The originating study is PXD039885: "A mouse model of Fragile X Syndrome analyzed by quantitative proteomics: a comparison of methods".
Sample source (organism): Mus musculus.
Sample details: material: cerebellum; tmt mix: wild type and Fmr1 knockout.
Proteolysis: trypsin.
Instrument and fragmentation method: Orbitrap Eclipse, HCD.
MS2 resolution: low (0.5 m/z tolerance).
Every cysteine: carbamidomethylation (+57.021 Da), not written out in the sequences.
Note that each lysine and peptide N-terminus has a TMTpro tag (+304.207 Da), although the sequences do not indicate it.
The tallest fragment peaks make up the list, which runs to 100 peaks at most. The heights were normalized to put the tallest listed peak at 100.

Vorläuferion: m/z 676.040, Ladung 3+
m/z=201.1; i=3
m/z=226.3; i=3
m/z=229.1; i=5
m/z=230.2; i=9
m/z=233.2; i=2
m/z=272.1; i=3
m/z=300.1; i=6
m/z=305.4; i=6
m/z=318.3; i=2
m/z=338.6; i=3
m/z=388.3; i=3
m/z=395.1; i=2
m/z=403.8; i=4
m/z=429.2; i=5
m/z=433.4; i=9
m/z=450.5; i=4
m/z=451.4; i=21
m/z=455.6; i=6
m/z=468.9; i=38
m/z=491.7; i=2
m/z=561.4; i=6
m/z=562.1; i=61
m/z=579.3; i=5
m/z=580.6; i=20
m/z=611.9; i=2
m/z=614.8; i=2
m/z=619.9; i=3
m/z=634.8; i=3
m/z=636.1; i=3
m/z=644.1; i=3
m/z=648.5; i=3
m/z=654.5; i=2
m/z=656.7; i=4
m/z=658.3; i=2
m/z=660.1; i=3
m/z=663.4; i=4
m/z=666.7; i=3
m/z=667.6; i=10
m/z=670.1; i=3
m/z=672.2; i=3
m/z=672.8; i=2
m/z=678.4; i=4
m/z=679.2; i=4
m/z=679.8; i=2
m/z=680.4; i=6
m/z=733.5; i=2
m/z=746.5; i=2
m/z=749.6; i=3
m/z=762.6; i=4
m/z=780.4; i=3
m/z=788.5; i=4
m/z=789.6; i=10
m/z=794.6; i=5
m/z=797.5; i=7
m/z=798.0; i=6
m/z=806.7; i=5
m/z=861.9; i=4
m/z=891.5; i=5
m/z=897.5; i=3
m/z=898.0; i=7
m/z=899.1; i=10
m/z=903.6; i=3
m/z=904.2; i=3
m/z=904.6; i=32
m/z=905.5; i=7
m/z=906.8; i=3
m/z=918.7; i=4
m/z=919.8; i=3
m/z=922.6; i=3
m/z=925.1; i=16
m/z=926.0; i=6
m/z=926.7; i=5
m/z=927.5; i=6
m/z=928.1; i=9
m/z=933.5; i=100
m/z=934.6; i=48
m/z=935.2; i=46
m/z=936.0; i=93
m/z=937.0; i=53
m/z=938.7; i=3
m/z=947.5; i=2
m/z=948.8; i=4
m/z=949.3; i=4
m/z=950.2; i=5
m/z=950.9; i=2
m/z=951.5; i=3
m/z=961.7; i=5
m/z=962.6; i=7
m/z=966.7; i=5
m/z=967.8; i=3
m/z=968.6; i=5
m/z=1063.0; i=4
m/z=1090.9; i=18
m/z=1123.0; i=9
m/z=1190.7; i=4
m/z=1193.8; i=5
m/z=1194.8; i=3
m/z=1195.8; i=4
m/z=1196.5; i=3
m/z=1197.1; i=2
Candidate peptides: {"QQDLDGELRSEK": "99%"}
Elemental formula: C73[13C]14H146N20[15N]4O30 | Cleavages seen: 7 of 11 | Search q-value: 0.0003 | Precursor neutral mass: 2025.098 Da | Order not fixed by the main ion series: Q2-L4, L8-R9, E11-K12
Fragment assignments:
- b1, 433.4
- y1 or y9(3+), 451.4
- y5(2+), 468.9
- y7(2+), 562.1
- y2, 580.6
- a3, 648.5
- y3, 667.6
- b4, 789.6
- b5, 904.6
- b5 M+1, 905.5
- b6, 961.7
- b7, 1090.9
- y7, 1123.0